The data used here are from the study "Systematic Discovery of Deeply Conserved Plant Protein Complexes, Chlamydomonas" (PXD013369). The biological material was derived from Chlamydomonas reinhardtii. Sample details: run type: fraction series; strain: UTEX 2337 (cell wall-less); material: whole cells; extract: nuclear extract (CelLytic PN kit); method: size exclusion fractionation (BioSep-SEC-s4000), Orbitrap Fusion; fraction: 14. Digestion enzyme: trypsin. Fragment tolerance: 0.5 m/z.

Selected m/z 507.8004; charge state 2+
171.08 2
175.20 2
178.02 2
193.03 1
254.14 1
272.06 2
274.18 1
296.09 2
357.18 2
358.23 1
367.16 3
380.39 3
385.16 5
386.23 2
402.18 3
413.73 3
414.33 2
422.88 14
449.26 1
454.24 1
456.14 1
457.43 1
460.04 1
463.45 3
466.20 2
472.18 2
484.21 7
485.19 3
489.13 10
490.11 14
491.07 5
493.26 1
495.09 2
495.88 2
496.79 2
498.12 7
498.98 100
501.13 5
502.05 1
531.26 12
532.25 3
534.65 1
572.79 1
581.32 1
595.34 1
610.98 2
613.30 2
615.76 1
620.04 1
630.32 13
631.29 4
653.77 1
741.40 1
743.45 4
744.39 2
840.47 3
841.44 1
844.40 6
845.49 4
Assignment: VATLVEQVR
Match probability: 99%
PTMs: none
Elemental formula: C44H79N13O14
Monoisotopic mass: 1013.5869 Da
Precursor error: -0.7 ppm
Measured neutral mass: 1013.586 Da
Fragment matches: 272.06 = b3 | 357.18 = a4 | 367.16 = b4-18 | 402.18 = y3 | 422.88 = y7^2 | 466.20 = b5-18 | 484.21 = b5 | 498.98 = parent-18^2 | 531.26 = y4 | 532.25 = y4+i | 630.32 = y5 | 631.29 = y5+i | 743.45 = y6 | 744.39 = y6+i | 840.47 = b8 | 841.44 = b8+i | 844.40 = y7 | 845.49 = y7+i